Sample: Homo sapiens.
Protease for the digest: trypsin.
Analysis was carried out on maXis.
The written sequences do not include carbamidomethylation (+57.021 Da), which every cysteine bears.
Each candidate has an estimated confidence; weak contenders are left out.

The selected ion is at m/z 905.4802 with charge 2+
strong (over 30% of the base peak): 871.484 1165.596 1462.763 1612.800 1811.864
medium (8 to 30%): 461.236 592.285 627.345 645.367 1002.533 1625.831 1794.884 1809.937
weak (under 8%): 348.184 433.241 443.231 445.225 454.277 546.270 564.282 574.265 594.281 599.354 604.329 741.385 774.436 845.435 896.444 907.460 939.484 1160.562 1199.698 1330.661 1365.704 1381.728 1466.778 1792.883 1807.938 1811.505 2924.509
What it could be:
  ALYPSIYMPAVLEGTGK: 99%
Mass error: +4.2 ppm; Intensity explained: 59%; Bond coverage: 8 of 16; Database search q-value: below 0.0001; Protein match: Hyaluronidase-1 (HYAL1, Q12794); Position in protein: 241-257; Species: Homo sapiens; Observed mass: 1808.946 Da
Matched peaks: 592.285 = int PSIYM; 604.329 = y6; 627.345 = b6-H2O; 645.367 = b6; 774.436 = y8; 871.484 = y9; 1002.533 = y10; 1165.596 = y11; 1365.704 = y13; 1462.763 = y14; 1625.831 = y15; 1809.937 = precursor